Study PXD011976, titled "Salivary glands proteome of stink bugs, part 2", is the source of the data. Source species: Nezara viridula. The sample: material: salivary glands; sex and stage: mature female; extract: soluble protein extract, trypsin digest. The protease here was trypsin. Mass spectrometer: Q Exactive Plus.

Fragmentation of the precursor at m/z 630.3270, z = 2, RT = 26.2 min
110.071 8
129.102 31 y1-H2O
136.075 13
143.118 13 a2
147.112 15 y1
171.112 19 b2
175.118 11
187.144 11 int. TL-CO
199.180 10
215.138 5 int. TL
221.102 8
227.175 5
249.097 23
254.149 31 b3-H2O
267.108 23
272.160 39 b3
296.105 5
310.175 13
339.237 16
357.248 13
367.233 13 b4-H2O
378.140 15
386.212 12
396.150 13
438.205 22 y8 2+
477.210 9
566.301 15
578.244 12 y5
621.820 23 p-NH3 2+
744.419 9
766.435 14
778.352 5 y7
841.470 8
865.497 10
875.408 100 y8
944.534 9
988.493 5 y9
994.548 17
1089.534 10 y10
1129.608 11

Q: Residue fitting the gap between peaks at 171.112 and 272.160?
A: The spacing comes out at 101.048. That corresponds to threonine (T), residue mass 101.048.

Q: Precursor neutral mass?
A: The m/z less the proton mass (1.00728), all multiplied by 2, is 1258.639 Da.

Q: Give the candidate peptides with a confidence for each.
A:
1. VATLPSLSDDNK (very high)